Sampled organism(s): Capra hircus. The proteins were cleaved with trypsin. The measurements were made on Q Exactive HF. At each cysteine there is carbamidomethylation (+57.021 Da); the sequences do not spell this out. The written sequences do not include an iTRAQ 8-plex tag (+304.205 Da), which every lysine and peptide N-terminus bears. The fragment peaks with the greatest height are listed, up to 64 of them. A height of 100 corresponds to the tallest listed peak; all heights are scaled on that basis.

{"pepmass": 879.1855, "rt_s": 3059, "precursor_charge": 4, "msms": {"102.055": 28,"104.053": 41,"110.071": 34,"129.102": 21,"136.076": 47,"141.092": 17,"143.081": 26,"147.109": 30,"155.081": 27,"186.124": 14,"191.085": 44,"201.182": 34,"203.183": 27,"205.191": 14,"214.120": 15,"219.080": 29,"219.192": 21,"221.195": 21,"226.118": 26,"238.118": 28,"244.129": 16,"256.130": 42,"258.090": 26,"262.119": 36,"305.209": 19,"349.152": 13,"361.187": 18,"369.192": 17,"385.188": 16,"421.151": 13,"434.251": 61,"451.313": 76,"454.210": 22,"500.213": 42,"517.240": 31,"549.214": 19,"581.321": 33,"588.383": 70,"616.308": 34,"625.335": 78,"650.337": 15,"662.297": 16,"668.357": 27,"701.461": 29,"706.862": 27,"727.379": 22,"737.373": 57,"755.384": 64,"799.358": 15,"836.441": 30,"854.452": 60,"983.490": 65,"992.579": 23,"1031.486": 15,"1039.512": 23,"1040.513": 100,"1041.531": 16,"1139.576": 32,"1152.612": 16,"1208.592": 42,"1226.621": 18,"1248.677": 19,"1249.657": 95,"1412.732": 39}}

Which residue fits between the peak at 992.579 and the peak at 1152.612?
Difference 160.033, in line with cysteine (C) with carbamidomethylation (residue mass 160.031).

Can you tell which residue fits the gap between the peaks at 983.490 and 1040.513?
Gap: 57.023 | Match: glycine (G) | Residue mass: 57.021

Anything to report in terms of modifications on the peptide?
No, there is none to report.

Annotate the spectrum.
451.313 -> y1 +K | 588.383 -> y2 +H | 701.461 -> y3 +L | 992.579 -> y5 +YQ | 1152.612 -> y6 +C | 1249.657 -> y7 +P | 625.335 -> y7++ | 1412.732 -> y8 +Y | 706.862 -> y8++ | 434.251 -> b1 +E | 581.321 -> b2 +F | 668.357 -> b3 +S | 755.384 -> b4 +S | 854.452 -> b5 +V | 983.490 -> b6 +E | 1040.513 -> b7 +G | 1139.576 -> b8 +V | 1226.621 -> b9 +S | 650.337 -> b3-H2O | 737.373 -> b4-H2O | 836.441 -> b5-H2O | 1208.592 -> b9-H2O | 155.081 -> internal PG | 186.124 -> internal NV-CO | 191.085 -> internal SM-CO | 214.120 -> internal NV | 219.080 -> internal SM | 226.118 -> internal GVS-H2O | 238.118 -> internal PGT-H2O | 244.129 -> internal GVS | 256.130 -> internal PGT | 258.090 -> internal PC | 262.119 -> internal FN | 361.187 -> internal FNV | 421.151 -> internal YPC | 517.240 -> internal PGTFN | 549.214 -> internal PCYQ | 616.308 -> internal PGTFNV | 662.297 -> internal PCYQL | 102.055 -> immonium E | 104.053 -> immonium M | 110.071 -> immonium H | 136.076 -> immonium Y | 305.209 -> intact tag

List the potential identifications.
EFSSVEGVSMEPGTFNVYPCYQLHK [almost certain]

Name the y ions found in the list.
y1, y2, y3, y5, y6, y7 and y8.